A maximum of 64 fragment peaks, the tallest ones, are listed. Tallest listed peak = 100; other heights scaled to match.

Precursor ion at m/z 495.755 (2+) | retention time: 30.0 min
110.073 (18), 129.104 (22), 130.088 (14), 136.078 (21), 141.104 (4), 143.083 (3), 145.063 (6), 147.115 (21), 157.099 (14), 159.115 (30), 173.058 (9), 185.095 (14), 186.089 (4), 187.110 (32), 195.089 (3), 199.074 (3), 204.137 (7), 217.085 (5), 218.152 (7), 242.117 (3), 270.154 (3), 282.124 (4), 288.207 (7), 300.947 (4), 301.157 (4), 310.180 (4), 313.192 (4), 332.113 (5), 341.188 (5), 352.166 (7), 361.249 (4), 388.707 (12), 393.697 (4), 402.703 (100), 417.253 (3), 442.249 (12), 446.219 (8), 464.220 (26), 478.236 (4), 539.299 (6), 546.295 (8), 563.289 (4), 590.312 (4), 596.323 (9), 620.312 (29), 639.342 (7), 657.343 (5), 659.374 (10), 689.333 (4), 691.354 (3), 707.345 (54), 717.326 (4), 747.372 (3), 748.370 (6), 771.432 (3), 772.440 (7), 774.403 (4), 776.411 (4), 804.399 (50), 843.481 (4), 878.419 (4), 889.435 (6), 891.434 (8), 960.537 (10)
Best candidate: DVHYDTIK
Confidence in the match: 90%
Alternatives: none
Modifications: none
Molecular formula: C44H67N11O15
Intensity explained: 22%
Bonds covered: 4 of 7
Stretches of unproven order: D1-V2, Y4-D5, T6-I7
Peaks accounted for: y1 147.115 | y3 361.249 | y5 639.342 | y6 776.411 | y6²⁺ 388.707 | b3 352.166 | y1-H2O 129.104 | y1-NH3 130.088 | a2 187.110 | H immonium 110.073 | Y immonium 136.078

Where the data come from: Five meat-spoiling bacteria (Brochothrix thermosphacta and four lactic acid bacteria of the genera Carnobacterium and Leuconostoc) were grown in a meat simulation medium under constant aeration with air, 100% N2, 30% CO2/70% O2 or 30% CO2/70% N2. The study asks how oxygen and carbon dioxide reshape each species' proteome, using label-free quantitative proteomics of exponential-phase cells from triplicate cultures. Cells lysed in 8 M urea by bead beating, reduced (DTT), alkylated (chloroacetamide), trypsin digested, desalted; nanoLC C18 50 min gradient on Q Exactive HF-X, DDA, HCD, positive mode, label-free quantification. The sample: material: bacterial cells; medium: meat simulation medium; time: exponential growth phase. The enzyme used for digestion was trypsin. The instrument was Q Exactive HF-X, and the fragmentation method was HCD.